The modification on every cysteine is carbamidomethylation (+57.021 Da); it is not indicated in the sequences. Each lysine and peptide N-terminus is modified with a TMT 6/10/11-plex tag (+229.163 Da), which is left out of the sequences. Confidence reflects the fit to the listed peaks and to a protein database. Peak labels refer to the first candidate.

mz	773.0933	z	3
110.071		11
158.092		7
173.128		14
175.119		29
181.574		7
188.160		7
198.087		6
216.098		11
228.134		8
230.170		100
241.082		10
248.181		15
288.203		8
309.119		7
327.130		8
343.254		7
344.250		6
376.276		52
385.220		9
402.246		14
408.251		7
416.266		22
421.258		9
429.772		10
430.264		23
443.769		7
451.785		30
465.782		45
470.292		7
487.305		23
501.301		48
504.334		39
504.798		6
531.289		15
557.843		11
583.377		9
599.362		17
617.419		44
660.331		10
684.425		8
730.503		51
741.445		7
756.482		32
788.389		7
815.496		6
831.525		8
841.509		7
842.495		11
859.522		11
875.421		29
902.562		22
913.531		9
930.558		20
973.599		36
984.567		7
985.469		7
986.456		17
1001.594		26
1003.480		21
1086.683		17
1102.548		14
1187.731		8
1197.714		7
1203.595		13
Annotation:
175.119 → y(1)
288.203 → y(2)
402.246 → y(3)
531.289 → y(4)
660.331 → y(5)
788.389 → y(6)
875.421 → y(7)
1003.480 → y(8)
1102.548 → y(9)
1203.595 → y(10)
859.522 → b(6)
430.264 → b(6)(2+)
930.558 → b(7)
465.782 → b(7)(2+)
1001.594 → b(8)
501.301 → b(8)(2+)
557.843 → b(9)(2+)
158.092 → y(1)-NH3
385.220 → y(3)-NH3
985.469 → y(8)-H2O
986.456 → y(8)-NH3
470.292 → b(2)-NH3
583.377 → b(3)-NH3
684.425 → b(4)-NH3
741.445 → b(5)-NH3
841.509 → b(6)-H2O
842.495 → b(6)-NH3
421.258 → b(6)-H2O(2+)
913.531 → b(7)-NH3
984.567 → b(8)-NH3
1197.714 → b(10)-H2O
599.362 → b(10)-H2O(2+)
831.525 → a(6)
902.562 → a(7)
973.599 → a(8)
198.087 → int. QS-H2O
216.098 → int. QS
228.134 → int. VQ
230.170 → tag ion
Call: RTLTGTAALTVQSQEENLR [confident, 99%]
Molecular formula: C94[13C]4H170N29[15N]O34
Calculated monoisotopic mass: 2316.2600 Da
Precursor mass error: -0.8 ppm
Intensity explained: 60%
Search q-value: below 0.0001
From protein: Leukotriene A-4 hydrolase (Lta4h, P24527)
Residues whose order the peaks leave open: R1-T6

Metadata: Species: Mus musculus. Sample details: strain: C57BL/6J background; material: hippocampus; time: postnatal day 20; extract: total proteome (phospho-enrichment flow-through), high-pH reversed-phase fraction; tmt mix: 5 control and 5 Ndr1/2 double knockout hippocampi; fraction: high-pH fraction 4. Proteins were cut into peptides with trypsin. Mass spectrometer: Orbitrap Eclipse. Fragmentation method: HCD.